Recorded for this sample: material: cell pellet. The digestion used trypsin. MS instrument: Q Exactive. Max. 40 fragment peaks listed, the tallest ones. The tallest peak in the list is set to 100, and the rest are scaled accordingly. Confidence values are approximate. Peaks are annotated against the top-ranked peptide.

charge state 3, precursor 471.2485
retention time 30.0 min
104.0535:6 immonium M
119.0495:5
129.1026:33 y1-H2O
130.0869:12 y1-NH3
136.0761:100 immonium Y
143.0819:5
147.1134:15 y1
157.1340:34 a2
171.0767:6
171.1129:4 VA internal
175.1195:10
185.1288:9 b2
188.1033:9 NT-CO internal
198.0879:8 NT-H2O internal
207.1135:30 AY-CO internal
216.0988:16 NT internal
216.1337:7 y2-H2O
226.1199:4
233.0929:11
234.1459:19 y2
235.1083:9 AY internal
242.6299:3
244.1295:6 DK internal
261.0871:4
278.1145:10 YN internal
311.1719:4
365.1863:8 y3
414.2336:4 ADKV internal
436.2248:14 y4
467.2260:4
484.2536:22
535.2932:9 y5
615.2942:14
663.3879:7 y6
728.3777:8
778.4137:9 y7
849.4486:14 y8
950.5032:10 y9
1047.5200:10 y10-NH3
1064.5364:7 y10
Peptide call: LAYNTADKVAMSK
Match confidence: 0.99
Chemical formula: C61H102N16O20S
Error: +4.2 ppm
Matched intensity: 81%
From protein: RNA-binding protein KhpB (khpB, A0AAE6M8Q9)
Residues: 171-183
Precursor neutral mass: 1410.724 Da
Order not shown by the fragments: L1-A2